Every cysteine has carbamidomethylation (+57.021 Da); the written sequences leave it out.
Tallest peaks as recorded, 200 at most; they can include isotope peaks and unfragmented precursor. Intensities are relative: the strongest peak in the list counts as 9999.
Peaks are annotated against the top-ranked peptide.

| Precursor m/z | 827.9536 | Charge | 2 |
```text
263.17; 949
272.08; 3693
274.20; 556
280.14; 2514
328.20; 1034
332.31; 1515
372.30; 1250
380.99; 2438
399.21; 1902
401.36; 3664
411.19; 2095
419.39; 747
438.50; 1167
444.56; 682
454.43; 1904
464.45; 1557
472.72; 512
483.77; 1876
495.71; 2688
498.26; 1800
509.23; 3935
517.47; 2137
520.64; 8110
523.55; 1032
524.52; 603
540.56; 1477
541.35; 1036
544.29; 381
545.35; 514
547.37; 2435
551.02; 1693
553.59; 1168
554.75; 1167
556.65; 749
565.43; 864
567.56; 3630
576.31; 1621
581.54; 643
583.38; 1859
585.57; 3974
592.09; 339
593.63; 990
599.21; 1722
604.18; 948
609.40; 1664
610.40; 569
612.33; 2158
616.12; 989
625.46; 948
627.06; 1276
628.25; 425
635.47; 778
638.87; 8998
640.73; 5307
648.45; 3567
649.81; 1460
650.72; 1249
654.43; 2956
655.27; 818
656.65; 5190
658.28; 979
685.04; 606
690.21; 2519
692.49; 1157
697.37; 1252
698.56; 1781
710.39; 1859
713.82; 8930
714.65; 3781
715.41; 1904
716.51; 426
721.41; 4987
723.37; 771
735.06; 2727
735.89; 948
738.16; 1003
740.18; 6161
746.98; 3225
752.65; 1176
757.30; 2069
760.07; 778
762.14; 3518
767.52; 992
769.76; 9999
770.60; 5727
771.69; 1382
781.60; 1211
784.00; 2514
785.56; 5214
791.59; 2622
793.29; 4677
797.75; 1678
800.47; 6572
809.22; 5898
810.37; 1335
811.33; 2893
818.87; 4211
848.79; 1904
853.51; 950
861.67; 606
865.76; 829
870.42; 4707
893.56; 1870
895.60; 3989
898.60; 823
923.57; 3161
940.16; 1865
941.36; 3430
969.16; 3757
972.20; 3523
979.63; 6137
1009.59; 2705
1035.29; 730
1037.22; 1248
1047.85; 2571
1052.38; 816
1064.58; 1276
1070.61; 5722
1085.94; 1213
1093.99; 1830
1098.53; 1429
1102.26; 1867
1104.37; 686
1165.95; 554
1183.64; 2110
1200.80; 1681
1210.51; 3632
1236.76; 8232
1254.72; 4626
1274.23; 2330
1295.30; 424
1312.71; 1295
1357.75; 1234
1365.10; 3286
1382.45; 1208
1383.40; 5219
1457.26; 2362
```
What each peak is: 272.08 y2; 401.36 y3; 785.56 y7; 898.60 y8; 1070.61 y10; 757.30 b7; 870.42 b8; 941.36 b9; 1254.72 b12; 697.37 y6-NH3; 923.57 b9-H2O; 585.57 y5 or b5; 1183.64 y11 or b11; 818.87 prec-H2O 2+
Candidates:
1) TPCLLTAIAELAEPR | highly likely
Monoisotopic mass: 1653.8760 Da | Mass error: +10.1 ppm | Intensity explained: 15% | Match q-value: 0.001

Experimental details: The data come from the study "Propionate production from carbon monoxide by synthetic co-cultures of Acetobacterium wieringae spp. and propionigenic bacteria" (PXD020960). The study's record names Acetobacterium wieringae and Anaerotignum neopropionicum DSM 3847. The study asks how a synthetic co-culture of the carboxydotrophic acetogen Acetobacterium wieringae strain JM and the propionigenic Anaerotignum neopropionicum converts carbon monoxide into propionate. Co-cultures grown on CO with acetate were sampled for proteomics at the acetogenic phase (day 4) and at later propionigenic phases (days 11 and 15); gel lanes were cut into slices and measured separately. The sample: strain: Acetobacterium wieringae strain JM + Anaerotignum neopropionicum DSM 3847; material: cell pellet; treatment: carbon monoxide with 20 mM acetate; medium: basal medium with 1 mM formate, 0.1 g/L yeast extract, 20 mM acetate, CO/N2/CO2 (50:30:20) headspace; time: day 15; extract: SDS lysate, in-gel trypsin digest; fraction: gel slice 1. Digestion enzyme: trypsin. Precursors were fragmented using CID; instrument: LTQ Orbitrap. Fragment masses are of low resolution, good to about 0.5 m/z.